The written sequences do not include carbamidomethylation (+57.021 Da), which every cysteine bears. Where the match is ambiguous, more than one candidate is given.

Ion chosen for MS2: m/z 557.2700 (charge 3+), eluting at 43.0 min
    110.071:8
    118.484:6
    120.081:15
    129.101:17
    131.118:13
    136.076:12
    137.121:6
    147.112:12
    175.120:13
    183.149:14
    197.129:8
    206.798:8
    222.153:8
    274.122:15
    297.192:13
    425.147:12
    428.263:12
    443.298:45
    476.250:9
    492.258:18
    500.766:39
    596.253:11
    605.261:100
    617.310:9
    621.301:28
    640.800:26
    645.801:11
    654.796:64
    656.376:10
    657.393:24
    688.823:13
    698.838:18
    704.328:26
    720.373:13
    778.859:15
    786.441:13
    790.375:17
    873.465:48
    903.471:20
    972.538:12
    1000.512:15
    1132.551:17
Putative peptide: LCYTCVSEVDPAKK (prob. 99%)
Mods: only the fixed ones
Chemical formula: C71H116N18O24S2
Monoisotopic mass: 1668.7851 Da
Bonds covered: 10 of 13
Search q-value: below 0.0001
Organism: Toxoplasma gondii
Measured neutral mass: 1668.788 Da
Marked peaks: y1-H2O at 129.101; immonium Y at 136.076; y1 at 147.112; y4²⁺ at 222.153; b2 at 274.122; internal PAK at 297.192; internal CYT at 425.147; y4 at 443.298; y11²⁺ at 617.310; y6 at 657.393; y12²⁺ at 698.838; y13²⁺ at 778.859; y7 at 786.441; y8 at 873.465; y9 at 972.538; y10 at 1132.551

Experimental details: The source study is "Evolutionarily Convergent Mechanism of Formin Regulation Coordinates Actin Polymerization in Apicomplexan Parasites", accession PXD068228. This sample is of Toxoplasma gondii ME49 origin. Recorded for this sample: strain: ME49; extract: in-gel tryptic digest. Cleaved with trypsin. MS instrument: Orbitrap Eclipse.